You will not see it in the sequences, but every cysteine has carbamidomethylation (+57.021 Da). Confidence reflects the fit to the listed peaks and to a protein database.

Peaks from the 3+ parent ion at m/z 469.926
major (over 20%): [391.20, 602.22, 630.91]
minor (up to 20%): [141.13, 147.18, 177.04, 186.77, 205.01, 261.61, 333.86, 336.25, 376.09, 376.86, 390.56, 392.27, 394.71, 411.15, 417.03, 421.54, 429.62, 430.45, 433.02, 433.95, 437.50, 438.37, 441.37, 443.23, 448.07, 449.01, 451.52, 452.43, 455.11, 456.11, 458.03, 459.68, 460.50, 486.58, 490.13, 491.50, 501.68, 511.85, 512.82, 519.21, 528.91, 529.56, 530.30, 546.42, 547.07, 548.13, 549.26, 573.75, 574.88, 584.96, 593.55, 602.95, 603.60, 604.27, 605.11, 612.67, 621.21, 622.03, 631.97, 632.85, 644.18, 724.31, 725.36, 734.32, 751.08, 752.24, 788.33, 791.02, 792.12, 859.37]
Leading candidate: FGGSSLANGTQLKK, probability 99%
Mods: none | Elemental formula: C61H102N18O20 | Calculated mass: 1406.7518 Da | Bond coverage: 6 of 13 | Protein: Aspartokinase (C8U37_105124, A0A2T5IN30) | Position in protein: 6-19 | Observed mass: 1406.756 Da | Residues whose order the peaks leave open: S5-L6, N8-K14
Assigned peaks: y7 788.33; y7++ 394.71; y8 859.37; y8++ 430.45; y10++ 530.30; y11++ 573.75; y12++ 602.22; y13++ 630.91; b2 205.01; y13-H2O++ 622.03

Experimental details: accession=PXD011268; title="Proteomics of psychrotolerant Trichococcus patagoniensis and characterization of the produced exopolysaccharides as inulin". Organism(s): Trichococcus patagoniensis. The sample: strain: DSM 18806T; material: cells; treatment: growth at 0 °C; extract: French press lysate, in-gel tryptic digest; fraction: gel slice c. Proteins were digested with trypsin. Acquisition details: instrument LTQ Orbitrap, fragmentation CID. The fragment scans are low resolution (about ±0.5 m/z).